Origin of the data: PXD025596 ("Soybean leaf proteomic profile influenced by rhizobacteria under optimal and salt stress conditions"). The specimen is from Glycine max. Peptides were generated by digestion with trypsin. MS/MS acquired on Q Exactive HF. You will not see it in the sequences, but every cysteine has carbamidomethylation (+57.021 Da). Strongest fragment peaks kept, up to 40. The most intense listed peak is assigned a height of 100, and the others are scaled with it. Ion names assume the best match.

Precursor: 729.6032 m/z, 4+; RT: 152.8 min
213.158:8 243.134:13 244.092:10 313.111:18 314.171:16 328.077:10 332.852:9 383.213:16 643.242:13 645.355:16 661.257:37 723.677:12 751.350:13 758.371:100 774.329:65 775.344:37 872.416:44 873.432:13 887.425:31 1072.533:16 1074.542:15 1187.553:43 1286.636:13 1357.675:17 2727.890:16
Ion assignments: 213.158 -> internal-VI, 243.134 -> internal-EI, 244.092 -> internal-NE, 314.171 -> internal-IEA, 383.213 -> y(3), 643.242 -> b(6)-H2O, 661.257 -> b(6), 758.371 -> y(6), 774.329 -> b(7), 872.416 -> y(7), 887.425 -> b(8), 1072.533 -> y(9), 1187.553 -> y(10), 1286.636 -> y(11), 1357.675 -> y(12)
Sequence: GHSYSEIINESVIEAVDSLNPFMHAR, fairly confident, 90%
Molecular formula: C127H195N35O42S | Monoisotopic mass: 2914.3920 Da | Precursor mass error: -2.8 ppm | Share of listed intensity explained: 73% | Bond coverage: 10 of 25 | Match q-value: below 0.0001 | Observed mass: 2914.384 Da